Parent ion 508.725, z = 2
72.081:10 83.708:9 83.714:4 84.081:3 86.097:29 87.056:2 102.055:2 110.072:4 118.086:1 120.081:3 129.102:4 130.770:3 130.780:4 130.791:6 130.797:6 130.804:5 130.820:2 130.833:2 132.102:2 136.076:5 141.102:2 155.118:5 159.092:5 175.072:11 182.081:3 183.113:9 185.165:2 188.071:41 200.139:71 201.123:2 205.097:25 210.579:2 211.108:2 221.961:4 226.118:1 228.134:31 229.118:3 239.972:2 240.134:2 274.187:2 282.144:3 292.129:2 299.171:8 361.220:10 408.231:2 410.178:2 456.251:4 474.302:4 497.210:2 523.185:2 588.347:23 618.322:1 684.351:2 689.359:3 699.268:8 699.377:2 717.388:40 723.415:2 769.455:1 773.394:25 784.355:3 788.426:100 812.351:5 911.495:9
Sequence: GTHNSSDLW, probable, 90%
Formula: C43H61N13O16 | Calculated monoisotopic mass: 1015.4359 Da | Share of listed intensity explained: 14% | Backbone bonds with an ion: 4 of 8 | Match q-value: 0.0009 | Organism: Homo sapiens
Fragment assignments: immonium L/I = 86.097, immonium N = 87.056, immonium H = 110.072, immonium W = 159.092, y1 = 205.097, b4 = 410.178, b5 = 497.210, b7 = 699.268, a8 = 784.355, b8 = 812.351
Likely interfering peptide: NLAENISRV (2+), giving y1 = 118.086, b2 = 228.134, y2 = 274.187, b3 = 299.171, y3 = 361.220, y4 = 474.302, y5 = 588.347, y6 = 717.388, y7 = 788.426

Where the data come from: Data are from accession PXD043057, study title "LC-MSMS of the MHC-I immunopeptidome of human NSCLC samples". The origin of the sample is Homo sapiens. Recorded for this sample: material: lung tumor tissue; clinical group: non-small cell lung carcinoma; extract: MHC class I immunoprecipitation (W6/32), eluted peptides. The peptides were analyzed without enzymatic digestion. Mass spectrometer: orbitrap.